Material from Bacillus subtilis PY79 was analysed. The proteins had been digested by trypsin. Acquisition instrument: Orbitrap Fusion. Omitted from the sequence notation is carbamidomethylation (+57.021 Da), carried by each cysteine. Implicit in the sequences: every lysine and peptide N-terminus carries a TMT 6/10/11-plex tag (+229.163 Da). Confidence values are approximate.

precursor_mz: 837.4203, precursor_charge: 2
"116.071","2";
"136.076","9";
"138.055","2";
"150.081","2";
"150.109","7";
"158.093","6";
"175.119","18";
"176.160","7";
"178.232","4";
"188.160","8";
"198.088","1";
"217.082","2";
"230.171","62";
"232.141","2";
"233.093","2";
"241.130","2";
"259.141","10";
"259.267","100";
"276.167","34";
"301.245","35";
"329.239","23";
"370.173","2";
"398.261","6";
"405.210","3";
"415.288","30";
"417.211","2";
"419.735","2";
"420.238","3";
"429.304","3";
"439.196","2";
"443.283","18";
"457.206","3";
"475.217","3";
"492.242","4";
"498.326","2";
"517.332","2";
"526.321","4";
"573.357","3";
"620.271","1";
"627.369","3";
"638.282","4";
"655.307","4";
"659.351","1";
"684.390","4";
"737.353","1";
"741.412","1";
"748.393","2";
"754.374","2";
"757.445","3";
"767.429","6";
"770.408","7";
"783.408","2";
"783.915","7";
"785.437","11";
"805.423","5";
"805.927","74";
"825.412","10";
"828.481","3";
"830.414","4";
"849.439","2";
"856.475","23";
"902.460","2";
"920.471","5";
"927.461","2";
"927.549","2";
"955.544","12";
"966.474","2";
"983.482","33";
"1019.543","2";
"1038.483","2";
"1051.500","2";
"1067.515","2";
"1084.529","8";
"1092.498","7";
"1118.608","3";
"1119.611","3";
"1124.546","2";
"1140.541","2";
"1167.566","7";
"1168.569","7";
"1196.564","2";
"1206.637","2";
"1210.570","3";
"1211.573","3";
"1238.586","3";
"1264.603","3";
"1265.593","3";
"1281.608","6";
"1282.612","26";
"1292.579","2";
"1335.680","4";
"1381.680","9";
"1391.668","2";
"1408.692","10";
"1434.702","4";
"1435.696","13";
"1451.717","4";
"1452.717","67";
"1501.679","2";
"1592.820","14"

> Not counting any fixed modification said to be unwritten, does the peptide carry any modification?
Yes, record oxidation on M3.

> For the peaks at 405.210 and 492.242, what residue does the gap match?
The two peaks differ by 87.032; this matches serine (S), residue mass 87.032.

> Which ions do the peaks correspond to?
175.119 y(1) +R, 276.167 y(2) +T, 405.210 y(3) +E, 492.242 y(4) +S, 655.307 y(5) +Y, 754.374 y(6) +V, 825.412 y(7) +A, 983.482 y(9) +GT, 1084.529 y(10) +T, 329.239 b(1) +V, 443.283 b(2) +N, 748.393 b(5) +M(+15.99)TG, 849.439 b(6) +T, 920.471 b(7) +A, 1019.543 b(8) +V, 158.093 y(1)-NH3, 259.141 y(2)-NH3, 475.217 y(4)-NH3, 638.282 y(5)-NH3, 737.353 y(6)-NH3, 1167.566 y(11)-CH4SO, 1281.608 y(12)-CH4SO, 526.321 b(3)-CH4SO, 627.369 b(4)-CH4SO, 684.390 b(5)-CH4SO, 785.437 b(6)-CH4SO, 856.475 b(7)-CH4SO, 902.460 b(7)-H2O, 955.544 b(8)-CH4SO, 1118.608 b(9)-CH4SO, 301.245 a(1), 415.288 a(2), 805.423 p-CH4SO++, 136.076 immonium Y, 230.171 intact tag, 1119.611 b(9)-CH4SO iso1, 1168.569 y(11)-CH4SO iso1

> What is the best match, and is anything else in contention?
VNM(+15.99)TGTAVYSETR - very high, 99%

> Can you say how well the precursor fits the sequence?
Compared with the calculated m/z (837.4219), the error amounts to -2.0 ppm.

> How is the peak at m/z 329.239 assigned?
The peak at m/z 329.239 is the ion b(1), which here means the first residue (V), charge 1+.

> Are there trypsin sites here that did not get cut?
No missed sites.